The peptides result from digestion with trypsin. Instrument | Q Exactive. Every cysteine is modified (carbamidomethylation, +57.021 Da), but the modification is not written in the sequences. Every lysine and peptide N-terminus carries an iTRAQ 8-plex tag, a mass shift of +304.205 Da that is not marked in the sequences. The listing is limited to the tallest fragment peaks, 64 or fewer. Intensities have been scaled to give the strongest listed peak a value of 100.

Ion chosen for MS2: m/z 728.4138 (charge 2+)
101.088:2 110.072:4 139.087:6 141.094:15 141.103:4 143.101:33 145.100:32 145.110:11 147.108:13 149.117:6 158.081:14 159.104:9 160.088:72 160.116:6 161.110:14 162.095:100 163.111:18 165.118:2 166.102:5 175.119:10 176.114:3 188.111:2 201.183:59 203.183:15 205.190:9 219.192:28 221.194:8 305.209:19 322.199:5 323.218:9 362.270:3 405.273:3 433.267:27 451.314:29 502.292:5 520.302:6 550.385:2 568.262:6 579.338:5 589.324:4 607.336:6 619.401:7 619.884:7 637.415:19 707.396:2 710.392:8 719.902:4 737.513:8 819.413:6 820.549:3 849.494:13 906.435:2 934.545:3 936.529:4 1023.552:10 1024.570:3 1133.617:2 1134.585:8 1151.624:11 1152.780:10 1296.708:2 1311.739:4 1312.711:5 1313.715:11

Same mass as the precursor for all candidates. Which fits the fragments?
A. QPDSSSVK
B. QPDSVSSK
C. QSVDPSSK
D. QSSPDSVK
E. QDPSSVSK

Answer: D, QSSPDSVK. The counts of b and y ions that match are 7 for A, 3 for B, 5 for C, 11 for D and 5 for E.

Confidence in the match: near certain
Assignments: tag ion (305.209); a1 (405.273); b1 (433.267); y1 (451.314); b2-H2O (502.292); b2 (520.302); y2 (550.385); a3 (579.338); b3-H2O (589.324); b3 (607.336); y3-H2O (619.401); y3 (637.415); precursor-NH3 2+ (719.902); b5 (819.413); y5 (849.494); b6 (906.435); y6 (936.529); y7 (1023.552)